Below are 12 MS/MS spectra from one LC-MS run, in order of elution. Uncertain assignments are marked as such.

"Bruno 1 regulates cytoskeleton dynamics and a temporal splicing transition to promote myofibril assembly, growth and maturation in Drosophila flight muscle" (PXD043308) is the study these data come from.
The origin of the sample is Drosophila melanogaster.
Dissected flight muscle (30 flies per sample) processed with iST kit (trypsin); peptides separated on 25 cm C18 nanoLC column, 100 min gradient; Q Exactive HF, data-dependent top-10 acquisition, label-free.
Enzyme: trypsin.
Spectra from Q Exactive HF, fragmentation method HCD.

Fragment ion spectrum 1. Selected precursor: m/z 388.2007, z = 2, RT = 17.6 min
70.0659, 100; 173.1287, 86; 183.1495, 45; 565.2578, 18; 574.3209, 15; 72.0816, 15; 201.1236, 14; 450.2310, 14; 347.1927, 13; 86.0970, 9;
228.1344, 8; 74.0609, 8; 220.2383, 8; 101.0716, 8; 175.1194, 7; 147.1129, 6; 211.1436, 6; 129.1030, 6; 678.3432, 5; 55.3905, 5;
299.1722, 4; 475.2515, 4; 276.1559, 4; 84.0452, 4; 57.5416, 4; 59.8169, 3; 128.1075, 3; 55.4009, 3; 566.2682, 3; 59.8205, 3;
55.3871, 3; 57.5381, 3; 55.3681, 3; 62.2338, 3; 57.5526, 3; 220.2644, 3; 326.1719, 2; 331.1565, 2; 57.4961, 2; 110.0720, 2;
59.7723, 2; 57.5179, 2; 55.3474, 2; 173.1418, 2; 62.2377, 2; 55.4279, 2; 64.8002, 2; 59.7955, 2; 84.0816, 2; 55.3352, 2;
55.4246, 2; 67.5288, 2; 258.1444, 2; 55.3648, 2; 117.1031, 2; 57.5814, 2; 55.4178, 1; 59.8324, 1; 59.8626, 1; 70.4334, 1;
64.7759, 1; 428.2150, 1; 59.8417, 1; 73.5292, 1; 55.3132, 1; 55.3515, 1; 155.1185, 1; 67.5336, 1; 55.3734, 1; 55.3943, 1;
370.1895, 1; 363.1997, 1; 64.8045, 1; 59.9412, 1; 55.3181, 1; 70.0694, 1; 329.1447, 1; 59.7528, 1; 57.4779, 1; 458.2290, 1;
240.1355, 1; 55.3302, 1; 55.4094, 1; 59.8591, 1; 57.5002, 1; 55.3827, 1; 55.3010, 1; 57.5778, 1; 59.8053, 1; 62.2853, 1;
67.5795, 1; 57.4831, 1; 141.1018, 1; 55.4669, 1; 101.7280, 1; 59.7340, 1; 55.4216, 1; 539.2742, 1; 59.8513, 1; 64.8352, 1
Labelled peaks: 70.0659 = imm P; 74.0609 = imm T; 86.0970 = imm L/I; 175.1194 = y(1); 183.1495 = a(2); 211.1436 = b(2); 326.1719 = b(3); 363.1997 = y(3); 450.2310 = y(4); 565.2578 = y(5); 678.3432 = y(6)
Assignment: PLDSTSR - 55%
Measured neutral mass: 774.387 Da

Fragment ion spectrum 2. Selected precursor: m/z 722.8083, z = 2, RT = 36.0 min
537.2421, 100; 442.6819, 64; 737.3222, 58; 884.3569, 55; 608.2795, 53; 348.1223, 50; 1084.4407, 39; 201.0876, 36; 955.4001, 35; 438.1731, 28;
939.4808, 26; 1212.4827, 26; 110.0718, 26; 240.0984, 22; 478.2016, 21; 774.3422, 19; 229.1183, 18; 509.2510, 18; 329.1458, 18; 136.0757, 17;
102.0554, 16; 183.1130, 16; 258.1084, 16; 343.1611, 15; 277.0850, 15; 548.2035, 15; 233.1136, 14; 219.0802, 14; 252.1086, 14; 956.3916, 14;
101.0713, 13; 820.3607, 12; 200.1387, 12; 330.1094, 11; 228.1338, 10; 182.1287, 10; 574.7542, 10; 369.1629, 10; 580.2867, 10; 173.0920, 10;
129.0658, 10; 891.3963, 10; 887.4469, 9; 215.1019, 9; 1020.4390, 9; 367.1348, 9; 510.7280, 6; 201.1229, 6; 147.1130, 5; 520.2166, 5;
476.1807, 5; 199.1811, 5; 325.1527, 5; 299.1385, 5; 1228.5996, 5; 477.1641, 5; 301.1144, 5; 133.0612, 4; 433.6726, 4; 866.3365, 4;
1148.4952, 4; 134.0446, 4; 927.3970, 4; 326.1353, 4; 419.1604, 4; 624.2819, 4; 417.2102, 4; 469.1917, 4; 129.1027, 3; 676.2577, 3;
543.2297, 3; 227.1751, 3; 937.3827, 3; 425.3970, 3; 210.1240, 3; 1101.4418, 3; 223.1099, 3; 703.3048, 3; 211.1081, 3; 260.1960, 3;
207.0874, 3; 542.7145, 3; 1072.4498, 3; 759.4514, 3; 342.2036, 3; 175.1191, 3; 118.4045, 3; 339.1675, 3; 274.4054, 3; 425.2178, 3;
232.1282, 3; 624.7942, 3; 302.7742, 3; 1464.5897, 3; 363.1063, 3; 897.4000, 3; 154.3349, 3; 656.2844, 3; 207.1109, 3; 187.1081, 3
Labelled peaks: 101.0713 = imm Q; 102.0554 = imm E; 110.0718 = imm H; 134.0446 = y(1); 173.0920 = internal AE-CO; 200.1387 = internal QV-CO; 201.0876 = internal AE; 215.1019 = y(2)-H2O; 219.0802 = internal M(ox)A; 228.1338 = internal QV; 233.1136 = y(2); 240.0984 = internal EQ-H2O; 252.1086 = b(2); 258.1084 = internal EQ; 277.0850 = internal EM(ox); 301.1144 = internal NDA; 329.1458 = internal AEQ; 330.1094 = internal AEM(ox)-H2O; 343.1611 = y(3)-H2O; 348.1223 = internal AEM(ox); 367.1348 = b(3); 369.1629 = b(7)++; 419.1604 = internal AEM(ox)A; 433.6726 = b(8)-H2O++; 438.1731 = b(4); 442.6819 = b(8)++; 469.1917 = b(9)-H2O++; 476.1807 = internal M(ox)AEQ; 477.1641 = internal EM(ox)AE; 478.2016 = b(9)++; 520.2166 = b(5)-NH3; 537.2421 = b(5); 542.7145 = b(10)++; 580.2867 = a(6); 608.2795 = b(6); 656.2844 = b(12)++; 737.3222 = b(7); 820.3607 = b(8)-CH4SO; 866.3365 = b(8)-H2O; 884.3569 = b(8); 891.3963 = b(9)-CH4SO; 927.3970 = a(9); 937.3827 = b(9)-H2O; 955.4001 = b(9); 1020.4390 = b(10)-CH4SO; 1084.4407 = b(10); 1148.4952 = b(11)-CH4SO; 1212.4827 = b(11)
Assignment: HNDAVAEM(ox)AEQVD - 99%
Modifications: oxidation on M8
Cleavages seen: 11 of 12
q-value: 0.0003
Measured neutral mass: 1443.602 Da
Residues the ladder does not order: H1-N2

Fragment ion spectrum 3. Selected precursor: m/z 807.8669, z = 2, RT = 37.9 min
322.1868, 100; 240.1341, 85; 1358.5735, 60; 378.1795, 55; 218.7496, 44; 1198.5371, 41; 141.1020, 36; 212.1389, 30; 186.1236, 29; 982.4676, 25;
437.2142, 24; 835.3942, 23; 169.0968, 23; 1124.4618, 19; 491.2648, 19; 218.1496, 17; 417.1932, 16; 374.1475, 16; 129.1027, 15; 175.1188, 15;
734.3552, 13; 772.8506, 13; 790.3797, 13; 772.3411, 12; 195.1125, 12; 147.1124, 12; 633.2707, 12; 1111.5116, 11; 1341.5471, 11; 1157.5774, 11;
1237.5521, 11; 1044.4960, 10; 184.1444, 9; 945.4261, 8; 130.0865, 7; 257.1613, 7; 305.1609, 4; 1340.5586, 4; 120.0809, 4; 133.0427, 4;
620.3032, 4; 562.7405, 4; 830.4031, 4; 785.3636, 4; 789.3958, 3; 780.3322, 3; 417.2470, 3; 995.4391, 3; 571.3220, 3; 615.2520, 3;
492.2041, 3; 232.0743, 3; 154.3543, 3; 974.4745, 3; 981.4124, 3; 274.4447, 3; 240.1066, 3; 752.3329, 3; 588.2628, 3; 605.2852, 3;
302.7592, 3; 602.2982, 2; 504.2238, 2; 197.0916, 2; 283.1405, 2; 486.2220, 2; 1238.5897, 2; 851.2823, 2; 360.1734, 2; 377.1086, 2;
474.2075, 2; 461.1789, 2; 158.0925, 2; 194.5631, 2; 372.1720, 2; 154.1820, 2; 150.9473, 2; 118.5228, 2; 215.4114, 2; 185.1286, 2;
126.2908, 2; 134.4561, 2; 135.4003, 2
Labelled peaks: 120.0809 = imm F; 129.1027 = y(1)-H2O; 130.0865 = y(1)-NH3; 133.0427 = imm C(cam); 147.1124 = y(1); 218.1496 = y(2); 232.0743 = internal C(cam)A; 240.1341 = b(2)-NH3; 257.1613 = b(2); 378.1795 = y(3); 417.1932 = b(3); 486.2220 = b(4)-H2O; 491.2648 = y(4); 504.2238 = b(4); 562.7405 = b(9)++; 602.2982 = y(5)-H2O; 615.2520 = b(5)-H2O; 620.3032 = y(5); 633.2707 = b(5); 734.3552 = y(6); 772.3411 = y(12)++; 780.3322 = b(6); 835.3942 = y(7); 982.4676 = y(8); 995.4391 = b(8); 1111.5116 = y(9); 1124.4618 = b(9); 1198.5371 = y(10); 1237.5521 = b(10); 1340.5586 = y(11)-H2O; 1341.5471 = y(11)-NH3; 1358.5735 = y(11)
Assignment: AK(cam)C(cam)SEFTNEIC(cam)AK - 75%
Measured neutral mass: 1613.719 Da

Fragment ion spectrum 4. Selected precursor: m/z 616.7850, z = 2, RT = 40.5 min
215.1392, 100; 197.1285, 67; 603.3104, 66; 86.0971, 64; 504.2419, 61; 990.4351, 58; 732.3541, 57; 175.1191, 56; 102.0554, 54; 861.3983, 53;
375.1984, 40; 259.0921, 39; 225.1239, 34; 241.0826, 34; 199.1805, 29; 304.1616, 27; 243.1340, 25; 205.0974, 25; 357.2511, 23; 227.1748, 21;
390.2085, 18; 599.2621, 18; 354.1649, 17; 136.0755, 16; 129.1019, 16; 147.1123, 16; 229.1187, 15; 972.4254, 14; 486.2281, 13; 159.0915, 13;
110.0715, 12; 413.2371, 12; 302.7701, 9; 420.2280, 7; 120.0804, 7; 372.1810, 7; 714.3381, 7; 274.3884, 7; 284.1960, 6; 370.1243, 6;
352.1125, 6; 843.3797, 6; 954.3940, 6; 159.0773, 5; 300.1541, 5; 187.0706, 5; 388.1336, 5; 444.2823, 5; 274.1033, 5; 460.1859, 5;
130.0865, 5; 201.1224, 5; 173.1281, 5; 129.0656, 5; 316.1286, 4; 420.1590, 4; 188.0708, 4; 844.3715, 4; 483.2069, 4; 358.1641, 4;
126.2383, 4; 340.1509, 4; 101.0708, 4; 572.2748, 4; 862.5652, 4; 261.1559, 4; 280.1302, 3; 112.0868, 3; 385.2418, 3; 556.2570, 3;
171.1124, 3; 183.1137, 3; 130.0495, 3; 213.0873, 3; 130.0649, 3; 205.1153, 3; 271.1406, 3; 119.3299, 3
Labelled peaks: 86.0971 = imm L/I; 102.0554 = a(1); 112.0868 = imm R-NH3; 175.1191 = y(1); 201.1224 = internal EV-CO; 215.1392 = a(2); 225.1239 = b(2)-H2O; 229.1187 = internal EV; 241.0826 = internal EE-H2O; 243.1340 = b(2); 259.0921 = internal EE; 300.1541 = internal VEA; 304.1616 = y(2); 354.1649 = b(3)-H2O; 358.1641 = y(6)-NH3++; 370.1243 = internal EEE-H2O; 372.1810 = b(3); 375.1984 = y(3); 388.1336 = internal EEE; 483.2069 = b(4)-H2O; 486.2281 = y(4)-H2O; 504.2419 = y(4); 603.3104 = y(5); 714.3381 = y(6)-H2O; 732.3541 = y(6); 843.3797 = y(7)-H2O; 844.3715 = y(7)-NH3; 861.3983 = y(7); 972.4254 = y(8)-H2O; 990.4351 = y(8)
Assignment: ELEEEVEAER - 99%
Modifications: none
Cleavages seen: 8 of 9
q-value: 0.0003
Measured neutral mass: 1231.555 Da
Residues the ladder does not order: E1-L2

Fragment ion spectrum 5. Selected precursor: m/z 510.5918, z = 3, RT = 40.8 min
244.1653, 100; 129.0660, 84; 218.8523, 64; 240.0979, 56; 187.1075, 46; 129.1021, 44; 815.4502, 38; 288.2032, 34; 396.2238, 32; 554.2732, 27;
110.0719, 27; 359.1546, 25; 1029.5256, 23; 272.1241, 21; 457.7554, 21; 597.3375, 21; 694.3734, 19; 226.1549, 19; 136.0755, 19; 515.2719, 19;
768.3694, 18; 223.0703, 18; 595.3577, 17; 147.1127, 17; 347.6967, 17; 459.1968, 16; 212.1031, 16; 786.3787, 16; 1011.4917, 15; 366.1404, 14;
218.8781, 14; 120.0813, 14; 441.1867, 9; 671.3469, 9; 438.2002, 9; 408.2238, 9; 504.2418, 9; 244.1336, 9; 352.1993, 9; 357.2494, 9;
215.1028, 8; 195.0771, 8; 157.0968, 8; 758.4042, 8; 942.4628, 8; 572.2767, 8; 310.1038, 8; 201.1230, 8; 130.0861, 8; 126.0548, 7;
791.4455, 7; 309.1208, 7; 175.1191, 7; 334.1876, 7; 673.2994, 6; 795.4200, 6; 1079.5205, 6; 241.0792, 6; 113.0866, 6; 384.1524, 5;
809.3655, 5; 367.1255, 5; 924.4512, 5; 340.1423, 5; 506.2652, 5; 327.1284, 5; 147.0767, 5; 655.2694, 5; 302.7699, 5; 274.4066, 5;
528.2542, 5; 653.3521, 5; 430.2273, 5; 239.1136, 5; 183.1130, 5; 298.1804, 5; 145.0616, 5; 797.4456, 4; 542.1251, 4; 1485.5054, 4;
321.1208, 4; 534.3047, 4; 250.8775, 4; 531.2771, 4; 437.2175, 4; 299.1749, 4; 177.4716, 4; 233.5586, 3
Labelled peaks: 110.0719 = imm H; 129.1021 = y(1)-H2O; 130.0861 = y(1)-NH3; 136.0755 = imm Y; 147.1127 = y(1); 226.1549 = y(2)-H2O; 240.0979 = b(2)-H2O; 241.0792 = b(2)-NH3; 244.1653 = y(2); 272.1241 = internal GVD; 298.1804 = y(5)++; 327.1284 = b(3)-H2O; 334.1876 = internal HTI-H2O; 352.1993 = internal HTI; 357.2494 = y(3); 359.1546 = internal SGVD; 384.1524 = b(4)-H2O; 408.2238 = y(7)++; 457.7554 = y(8)++; 459.1968 = internal GYHT; 506.2652 = y(9)-H2O++; 515.2719 = y(9)++; 595.3577 = y(5); 815.4502 = y(7); 1029.5256 = y(9)
Assignment: EQSGVDVGYHTIPK - 99%
Modifications: none
Cleavages seen: 7 of 13
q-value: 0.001
Protein's organism: Drosophila melanogaster
Measured neutral mass: 1528.754 Da
Residues the ladder does not order: E1-V5, G8-Y9, H10-T11

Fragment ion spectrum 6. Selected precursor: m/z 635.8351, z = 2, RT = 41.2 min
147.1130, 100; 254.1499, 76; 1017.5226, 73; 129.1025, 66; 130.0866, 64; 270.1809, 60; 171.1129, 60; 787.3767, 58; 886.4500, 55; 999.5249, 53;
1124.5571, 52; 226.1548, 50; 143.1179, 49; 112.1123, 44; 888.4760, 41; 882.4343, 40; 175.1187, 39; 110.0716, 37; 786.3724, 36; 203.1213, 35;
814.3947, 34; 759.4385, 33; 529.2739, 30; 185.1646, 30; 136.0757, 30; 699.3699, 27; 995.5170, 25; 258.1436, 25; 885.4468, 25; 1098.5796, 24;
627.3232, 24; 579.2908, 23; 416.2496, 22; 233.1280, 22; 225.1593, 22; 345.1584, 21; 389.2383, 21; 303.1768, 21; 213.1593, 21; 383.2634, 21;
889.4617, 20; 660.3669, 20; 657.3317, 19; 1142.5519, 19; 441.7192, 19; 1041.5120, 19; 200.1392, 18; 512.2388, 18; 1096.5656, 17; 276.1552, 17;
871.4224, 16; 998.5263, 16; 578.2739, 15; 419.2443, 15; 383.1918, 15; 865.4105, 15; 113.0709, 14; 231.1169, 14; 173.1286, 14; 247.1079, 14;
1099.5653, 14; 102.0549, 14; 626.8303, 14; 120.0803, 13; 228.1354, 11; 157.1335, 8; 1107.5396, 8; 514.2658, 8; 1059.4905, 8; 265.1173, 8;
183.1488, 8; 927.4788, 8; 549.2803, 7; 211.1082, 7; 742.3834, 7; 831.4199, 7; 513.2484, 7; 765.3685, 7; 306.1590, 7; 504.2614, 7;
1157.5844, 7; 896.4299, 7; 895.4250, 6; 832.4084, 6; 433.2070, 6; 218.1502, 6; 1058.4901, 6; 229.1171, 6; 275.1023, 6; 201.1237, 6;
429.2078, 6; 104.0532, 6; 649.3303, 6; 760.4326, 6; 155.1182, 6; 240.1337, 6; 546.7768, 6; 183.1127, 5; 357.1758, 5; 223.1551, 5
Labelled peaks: none
Assignment: no confident match
Measured neutral mass: 1269.656 Da

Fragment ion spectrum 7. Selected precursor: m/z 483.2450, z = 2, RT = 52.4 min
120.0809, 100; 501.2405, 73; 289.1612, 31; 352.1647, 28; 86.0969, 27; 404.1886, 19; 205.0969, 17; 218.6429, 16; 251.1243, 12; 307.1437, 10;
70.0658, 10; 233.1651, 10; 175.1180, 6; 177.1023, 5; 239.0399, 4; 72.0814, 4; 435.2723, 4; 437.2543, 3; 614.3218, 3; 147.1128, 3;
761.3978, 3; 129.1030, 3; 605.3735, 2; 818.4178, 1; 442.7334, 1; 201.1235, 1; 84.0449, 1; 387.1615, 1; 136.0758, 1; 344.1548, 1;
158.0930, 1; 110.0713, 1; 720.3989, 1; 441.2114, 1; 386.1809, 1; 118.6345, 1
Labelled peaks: 70.0658 = imm P; 86.0969 = imm L/I; 120.0809 = imm F; 158.0930 = y(1)-NH3; 175.1180 = y(1); 177.1023 = a(2); 205.0969 = b(2); 251.1243 = y(5)++; 289.1612 = y(3); 352.1647 = b(3); 386.1809 = y(4)-H2O; 387.1615 = y(4)-NH3; 404.1886 = y(4); 501.2405 = y(5); 614.3218 = y(6); 761.3978 = y(7); 818.4178 = y(8)
Assignment: FGFIPN(deam)GGR - 99%
Modifications: deamidation on N6
Cleavages seen: 7 of 8
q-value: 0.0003
Measured neutral mass: 964.475 Da
Residues the ladder does not order: none

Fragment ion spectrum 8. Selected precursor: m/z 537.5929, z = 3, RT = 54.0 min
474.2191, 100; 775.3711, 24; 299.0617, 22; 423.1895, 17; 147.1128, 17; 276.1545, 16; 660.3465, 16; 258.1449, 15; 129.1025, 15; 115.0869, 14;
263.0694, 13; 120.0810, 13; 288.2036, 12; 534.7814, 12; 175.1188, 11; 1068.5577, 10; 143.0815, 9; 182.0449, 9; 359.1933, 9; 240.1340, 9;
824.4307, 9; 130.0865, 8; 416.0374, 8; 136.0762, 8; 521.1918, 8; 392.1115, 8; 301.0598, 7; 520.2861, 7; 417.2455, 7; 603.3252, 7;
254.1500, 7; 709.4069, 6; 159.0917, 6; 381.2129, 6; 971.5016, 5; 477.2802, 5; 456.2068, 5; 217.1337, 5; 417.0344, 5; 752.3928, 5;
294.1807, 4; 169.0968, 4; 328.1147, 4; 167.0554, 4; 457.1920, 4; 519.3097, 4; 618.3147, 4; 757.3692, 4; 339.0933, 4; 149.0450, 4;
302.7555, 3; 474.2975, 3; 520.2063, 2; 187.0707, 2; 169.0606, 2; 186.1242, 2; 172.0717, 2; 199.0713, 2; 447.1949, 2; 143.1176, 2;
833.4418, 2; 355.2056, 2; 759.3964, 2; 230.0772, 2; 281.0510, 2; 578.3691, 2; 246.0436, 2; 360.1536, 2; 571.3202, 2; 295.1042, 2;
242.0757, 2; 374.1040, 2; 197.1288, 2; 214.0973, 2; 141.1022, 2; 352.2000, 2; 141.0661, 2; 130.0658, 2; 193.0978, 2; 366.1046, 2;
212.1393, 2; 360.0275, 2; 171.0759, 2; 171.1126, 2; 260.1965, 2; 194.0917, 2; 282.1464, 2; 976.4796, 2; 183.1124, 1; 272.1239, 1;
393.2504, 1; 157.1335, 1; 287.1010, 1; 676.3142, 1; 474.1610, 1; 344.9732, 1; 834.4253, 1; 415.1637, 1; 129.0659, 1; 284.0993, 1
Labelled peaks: 115.0869 = a(2); 120.0810 = imm F; 129.1025 = y(1)-H2O; 130.0865 = y(1)-NH3; 143.0815 = b(2); 147.1128 = y(1); 197.1288 = y(3)++; 294.1807 = y(2); 355.2056 = y(5)++; 393.2504 = y(3); 534.7814 = y(8)++; 578.3691 = y(4); 709.4069 = y(5); 824.4307 = y(6); 971.5016 = y(7); 1068.5577 = y(8)
Assignment: AAGNDNPFDMK(cam)VFK - 75%
Measured neutral mass: 1609.757 Da

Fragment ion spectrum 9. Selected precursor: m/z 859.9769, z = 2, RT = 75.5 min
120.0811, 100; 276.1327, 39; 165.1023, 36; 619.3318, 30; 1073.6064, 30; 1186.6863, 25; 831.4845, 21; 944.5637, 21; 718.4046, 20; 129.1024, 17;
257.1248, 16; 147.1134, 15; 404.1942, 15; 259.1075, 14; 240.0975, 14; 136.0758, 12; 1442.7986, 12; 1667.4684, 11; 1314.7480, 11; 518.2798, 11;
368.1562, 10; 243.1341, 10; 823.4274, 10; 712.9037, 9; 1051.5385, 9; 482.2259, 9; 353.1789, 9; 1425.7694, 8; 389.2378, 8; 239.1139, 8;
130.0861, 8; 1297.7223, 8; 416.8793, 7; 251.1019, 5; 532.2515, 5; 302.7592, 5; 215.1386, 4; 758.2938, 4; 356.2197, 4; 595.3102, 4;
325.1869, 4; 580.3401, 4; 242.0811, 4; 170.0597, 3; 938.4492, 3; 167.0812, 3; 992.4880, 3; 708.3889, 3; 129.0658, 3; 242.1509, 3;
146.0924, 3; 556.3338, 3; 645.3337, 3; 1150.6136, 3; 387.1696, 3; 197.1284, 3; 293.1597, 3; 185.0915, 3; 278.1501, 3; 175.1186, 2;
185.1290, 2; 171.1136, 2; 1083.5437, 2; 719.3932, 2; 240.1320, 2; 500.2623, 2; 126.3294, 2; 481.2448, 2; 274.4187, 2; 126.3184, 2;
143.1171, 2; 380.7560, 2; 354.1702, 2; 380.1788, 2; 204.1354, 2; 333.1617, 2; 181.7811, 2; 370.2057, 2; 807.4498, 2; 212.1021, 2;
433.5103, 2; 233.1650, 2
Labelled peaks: 120.0811 = imm F; 129.1024 = y(1)-H2O; 130.0861 = y(1)-NH3; 147.1134 = y(1); 215.1386 = internal LE-CO; 242.1509 = internal QL; 243.1341 = internal LE; 257.1248 = internal QQ; 259.1075 = b(2)-NH3; 276.1327 = b(2); 356.2197 = internal LEL; 370.2057 = internal QQL; 387.1696 = b(3)-NH3; 389.2378 = y(3); 404.1942 = b(3); 500.2623 = y(4)-H2O; 518.2798 = y(4); 532.2515 = b(4); 619.3318 = y(5); 645.3337 = b(5); 712.9037 = y(12)-H2O++; 718.4046 = y(6); 831.4845 = y(7); 944.5637 = y(8); 1073.6064 = y(9); 1186.6863 = y(10); 1297.7223 = y(11)-NH3; 1314.7480 = y(11); 1425.7694 = b(12)-NH3; 1442.7986 = b(12)
Assignment: FQQQLELLVTELEK via the M+1 peak - 99%
Modifications: none
Cleavages seen: 12 of 13
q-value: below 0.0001
Protein's organism: Drosophila melanogaster
Measured neutral mass: 1717.939 Da (M+1 peak)
Residues the ladder does not order: F1-Q2

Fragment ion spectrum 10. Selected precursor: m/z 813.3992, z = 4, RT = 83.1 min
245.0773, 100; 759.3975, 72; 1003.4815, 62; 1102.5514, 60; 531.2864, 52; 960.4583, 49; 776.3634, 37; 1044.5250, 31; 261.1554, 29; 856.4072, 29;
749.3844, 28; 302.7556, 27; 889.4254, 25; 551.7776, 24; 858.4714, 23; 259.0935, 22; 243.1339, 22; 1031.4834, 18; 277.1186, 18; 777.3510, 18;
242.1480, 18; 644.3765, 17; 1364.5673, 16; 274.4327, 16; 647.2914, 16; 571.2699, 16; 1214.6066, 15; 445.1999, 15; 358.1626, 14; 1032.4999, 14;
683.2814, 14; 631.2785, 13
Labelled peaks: 277.1186 = internal EF; 358.1626 = internal EVE; 531.2864 = y(5); 551.7776 = b(9)++; 644.3765 = y(6); 749.3844 = y(15)++; 759.3975 = y(7); 856.4072 = b(7); 858.4714 = y(8); 1003.4815 = b(8); 1044.5250 = y(10); 1102.5514 = b(9)
Assignment: REVENVEFVFEVMGSPGEGIDAVDLGDALR via the M+1 peak - 90%
Modifications: none
Cleavages seen: 9 of 29
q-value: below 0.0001
Measured neutral mass: 3249.568 Da (M+1 peak)
Residues the ladder does not order: R1-E7, F10-S15, P16-I20, D21-A22, G26-R30

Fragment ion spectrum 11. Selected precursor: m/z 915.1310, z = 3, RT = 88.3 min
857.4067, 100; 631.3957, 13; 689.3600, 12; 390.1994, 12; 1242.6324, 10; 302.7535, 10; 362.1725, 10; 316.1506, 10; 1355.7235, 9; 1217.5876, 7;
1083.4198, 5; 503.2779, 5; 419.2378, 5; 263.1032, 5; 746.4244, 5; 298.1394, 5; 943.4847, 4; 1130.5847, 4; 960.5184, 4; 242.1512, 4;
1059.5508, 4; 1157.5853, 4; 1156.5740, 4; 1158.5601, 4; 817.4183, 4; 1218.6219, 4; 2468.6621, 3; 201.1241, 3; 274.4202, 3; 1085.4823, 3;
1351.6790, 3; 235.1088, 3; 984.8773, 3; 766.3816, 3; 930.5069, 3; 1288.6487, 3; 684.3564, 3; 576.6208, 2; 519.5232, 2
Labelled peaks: 201.1241 = b(2); 298.1394 = b(3)-H2O; 316.1506 = b(3); 390.1994 = y(3); 503.2779 = y(4); 689.3600 = y(5); 817.4183 = y(6); 930.5069 = y(7); 1059.5508 = y(8); 1130.5847 = y(9); 1156.5740 = b(10); 1157.5853 = y(20)++; 1288.6487 = y(11)
Assignment: LSDLDSLQHFLGQASAELQWLNEK via the M+1 peak - 99%
Modifications: none
Cleavages seen: 12 of 23
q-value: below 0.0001
Protein's organism: Drosophila melanogaster
Measured neutral mass: 2742.371 Da (M+1 peak)
Residues the ladder does not order: L1-S2, D5-F10, L11-Q13, A14-S15, N22-K24

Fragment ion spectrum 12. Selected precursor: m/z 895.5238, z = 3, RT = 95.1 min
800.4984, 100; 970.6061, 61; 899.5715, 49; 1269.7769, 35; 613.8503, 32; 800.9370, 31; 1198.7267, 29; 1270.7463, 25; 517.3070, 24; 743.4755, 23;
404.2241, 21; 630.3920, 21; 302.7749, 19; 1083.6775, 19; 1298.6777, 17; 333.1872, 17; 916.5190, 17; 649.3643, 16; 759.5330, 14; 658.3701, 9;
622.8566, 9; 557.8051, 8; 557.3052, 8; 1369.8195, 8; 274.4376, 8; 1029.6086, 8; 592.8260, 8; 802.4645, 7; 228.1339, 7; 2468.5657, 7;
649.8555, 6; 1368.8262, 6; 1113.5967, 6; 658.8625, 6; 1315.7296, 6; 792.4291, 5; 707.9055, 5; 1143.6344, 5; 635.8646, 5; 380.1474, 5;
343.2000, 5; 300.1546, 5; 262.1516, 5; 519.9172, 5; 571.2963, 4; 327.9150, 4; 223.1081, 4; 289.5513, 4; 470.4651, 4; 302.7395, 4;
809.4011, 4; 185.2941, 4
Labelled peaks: 228.1339 = internal LN; 262.1516 = y(2); 300.1546 = internal TPT; 333.1872 = y(3); 343.2000 = internal TAVA; 404.2241 = y(4); 517.3070 = y(5); 613.8503 = b(12)-H2O++; 622.8566 = b(12)++; 630.3920 = y(6); 649.3643 = b(13)-H2O++; 649.8555 = b(13)-NH3++; 658.3701 = b(13)++; 707.9055 = b(14)++; 743.4755 = y(7); 792.4291 = b(16)-NH3++; 800.4984 = y(8); 800.9370 = b(16)++; 899.5715 = y(9); 916.5190 = b(9); 970.6061 = y(10); 1029.6086 = b(10); 1083.6775 = y(11); 1143.6344 = b(11); 1198.7267 = y(12); 1269.7769 = y(13); 1315.7296 = b(13); 1368.8262 = y(14); 1369.8195 = y(14) 13C
Assignment: IPLGHTPTVLNTAVADLAVGLLIAASR via the M+1 peak - 99%
Modifications: none
Cleavages seen: 17 of 26
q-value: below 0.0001
Measured neutral mass: 2683.550 Da (M+1 peak)
Residues the ladder does not order: I1-V9, S26-R27